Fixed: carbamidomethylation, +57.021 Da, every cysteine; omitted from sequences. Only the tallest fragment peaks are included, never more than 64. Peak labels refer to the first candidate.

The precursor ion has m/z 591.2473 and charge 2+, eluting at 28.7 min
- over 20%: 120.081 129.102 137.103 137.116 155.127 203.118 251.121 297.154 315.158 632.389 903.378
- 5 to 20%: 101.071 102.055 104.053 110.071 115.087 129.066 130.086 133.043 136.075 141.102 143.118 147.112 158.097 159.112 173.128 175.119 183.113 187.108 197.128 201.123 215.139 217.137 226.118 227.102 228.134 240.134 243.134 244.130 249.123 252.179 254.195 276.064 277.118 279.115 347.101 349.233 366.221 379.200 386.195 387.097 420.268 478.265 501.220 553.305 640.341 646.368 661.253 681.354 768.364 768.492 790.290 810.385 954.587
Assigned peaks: y1 at 155.127, y2 at 315.158, y3 at 386.195, y4 at 501.220, y5 at 661.253, y6 at 790.290, y7 at 903.378, b2 at 279.115, y1-H2O at 137.116, a2 at 251.121, int. CDA at 347.101, Imm-E at 102.055, Imm-M at 104.053, Imm-F at 120.081, Imm-C(cam) at 133.043
Ranking:
1) FMIECDACK(+8.01) (firm)
Monoisotopic mass: 1180.4806 Da
Backbone bonds with an ion: 7 of 8
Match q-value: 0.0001
Source protein: Lysine-specific demethylase PHF2 (PHF2, O75151)
Organism: Homo sapiens
Residues whose order the peaks leave open: F1-M2

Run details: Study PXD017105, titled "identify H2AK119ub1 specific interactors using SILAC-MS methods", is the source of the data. Organism: Homo sapiens. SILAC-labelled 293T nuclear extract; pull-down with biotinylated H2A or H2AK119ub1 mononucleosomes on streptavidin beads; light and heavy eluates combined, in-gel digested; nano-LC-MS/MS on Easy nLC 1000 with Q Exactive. Sample conditions: strain: HEK293T; material: nuclear extract pull-down; extract: mononucleosome pull-down, in-gel digest; bait: H2AK119ub1 mononucleosome and unmodified H2A mononucleosome mixed. Protein digestion was performed with trypsin. The spectra come from Q Exactive, and fragmentation was by HCD.